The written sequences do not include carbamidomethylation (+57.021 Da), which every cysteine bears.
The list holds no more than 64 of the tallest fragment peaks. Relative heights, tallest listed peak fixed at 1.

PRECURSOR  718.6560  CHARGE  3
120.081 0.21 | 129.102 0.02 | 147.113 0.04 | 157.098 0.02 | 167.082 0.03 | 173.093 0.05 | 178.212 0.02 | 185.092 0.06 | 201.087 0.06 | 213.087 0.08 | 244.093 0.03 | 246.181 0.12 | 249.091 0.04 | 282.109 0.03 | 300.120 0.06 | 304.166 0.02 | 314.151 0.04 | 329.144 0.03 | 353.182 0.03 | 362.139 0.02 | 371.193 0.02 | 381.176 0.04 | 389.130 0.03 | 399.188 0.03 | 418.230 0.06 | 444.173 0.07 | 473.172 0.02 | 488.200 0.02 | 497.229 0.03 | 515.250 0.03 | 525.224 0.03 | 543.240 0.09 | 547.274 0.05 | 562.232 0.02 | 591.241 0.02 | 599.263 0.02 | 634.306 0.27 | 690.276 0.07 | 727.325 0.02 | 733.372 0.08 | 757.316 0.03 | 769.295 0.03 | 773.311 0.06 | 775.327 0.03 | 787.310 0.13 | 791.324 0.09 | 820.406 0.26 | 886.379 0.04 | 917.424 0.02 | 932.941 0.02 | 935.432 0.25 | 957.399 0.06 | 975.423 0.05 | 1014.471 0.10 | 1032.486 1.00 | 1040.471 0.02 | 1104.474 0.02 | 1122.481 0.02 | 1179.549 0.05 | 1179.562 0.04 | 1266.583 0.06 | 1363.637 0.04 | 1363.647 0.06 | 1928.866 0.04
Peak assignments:
* 147.113 = y1
* 246.181 = y2
* 418.230 = y4
* 547.274 = y5
* 634.306 = y6
* 733.372 = y7
* 820.406 = y8
* 935.432 = y9
* 1032.486 = y10
* 1179.549 = y11
* 1266.583 = y12
* 1363.637 = y13
* 201.087 = b2
* 329.144 = b3
* 444.173 = b4
* 543.240 = b5
* 690.276 = b6
* 791.324 = b7
* 1122.481 = b10
* 129.102 = y1-H2O
* 917.424 = y9-H2O
* 1014.471 = y10-H2O
* 525.224 = b5-H2O
* 727.325 = b7-CH4SO
* 773.311 = b7-H2O
* 957.399 = b9-H2O
* 1104.474 = b10-H2O
* 173.093 = a2
* 515.250 = a5
* 157.098 = internal-PS-CO
* 167.082 = internal-PS-H2O
* 185.092 = internal-PS
* 213.087 = internal-PD
* 244.093 = internal-QD
* 249.091 = internal-M[+15.9949]T
* 282.109 = internal-PDS-H2O
* 300.120 = internal-PDS
* 362.139 = internal-DVM[+15.9949]
* 389.130 = internal-SEGD
* 399.188 = internal-PDSV
* 120.081 = imm(F)
Best candidate: AEQDVM[+15.9949]TPSFPDSVSEGDVK
Estimated confidence: near certain, 99%
Other contenders: none
Elemental formula: C90H140N22O37S
Calculated monoisotopic mass: 2152.9470 Da
Intensity explained: 83%
Bond coverage: 17 of 19
Species: Trichoplusia ni
Observed mass: 2152.946 Da
Specificity: one end was not made by the enzyme

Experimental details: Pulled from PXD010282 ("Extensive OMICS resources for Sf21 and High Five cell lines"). Species listed for the study: Spodoptera frugiperda and Trichoplusia ni. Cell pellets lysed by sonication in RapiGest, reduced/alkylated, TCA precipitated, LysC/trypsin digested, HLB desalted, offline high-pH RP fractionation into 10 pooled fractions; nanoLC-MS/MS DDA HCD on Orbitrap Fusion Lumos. Experimental condition: strain: High Five; material: cells; extract: tryptic peptides, high pH reversed-phase prefractionated; method: MaxQuant Andromeda peak list, HCD FTMS. The sample was digested using trypsin. Fragment m/z values are singly charged equivalents where a charge could be assigned, and as recorded otherwise.